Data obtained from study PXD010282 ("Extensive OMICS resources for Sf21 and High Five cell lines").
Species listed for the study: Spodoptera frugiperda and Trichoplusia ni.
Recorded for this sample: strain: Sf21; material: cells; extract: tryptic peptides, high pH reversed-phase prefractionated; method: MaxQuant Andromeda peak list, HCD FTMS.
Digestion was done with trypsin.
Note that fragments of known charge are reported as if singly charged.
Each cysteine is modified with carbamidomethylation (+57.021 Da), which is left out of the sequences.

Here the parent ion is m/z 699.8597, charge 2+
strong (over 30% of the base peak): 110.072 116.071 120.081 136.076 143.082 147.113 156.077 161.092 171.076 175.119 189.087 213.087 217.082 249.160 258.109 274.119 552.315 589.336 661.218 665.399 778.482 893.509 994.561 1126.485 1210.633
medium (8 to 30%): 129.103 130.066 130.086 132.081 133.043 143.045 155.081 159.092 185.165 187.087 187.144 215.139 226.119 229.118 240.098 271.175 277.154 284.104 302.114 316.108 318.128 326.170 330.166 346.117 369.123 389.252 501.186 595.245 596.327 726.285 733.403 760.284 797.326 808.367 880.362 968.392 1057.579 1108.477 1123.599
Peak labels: {"y1": 175.119, "y3": 389.252, "y4": 552.315, "y5": 665.399, "y6": 778.482, "y7": 893.509, "y8": 994.561, "y9": 1123.599, "y10": 1210.633, "b2": 189.087, "y2-NH3": 271.175, "b2-H2O": 171.076, "b3-H2O": 258.109, "a2": 161.092, "int(TSE)": 318.128, "int(TDI)": 330.166, "imm. Y": 136.076}
Likeliest peptide: STSETDILYTIR
Conf.: 99%
Modified residues: none | Chemical formula: C60H99N15O23 | Mass error: +0.7 ppm | Intensity explained: 40% | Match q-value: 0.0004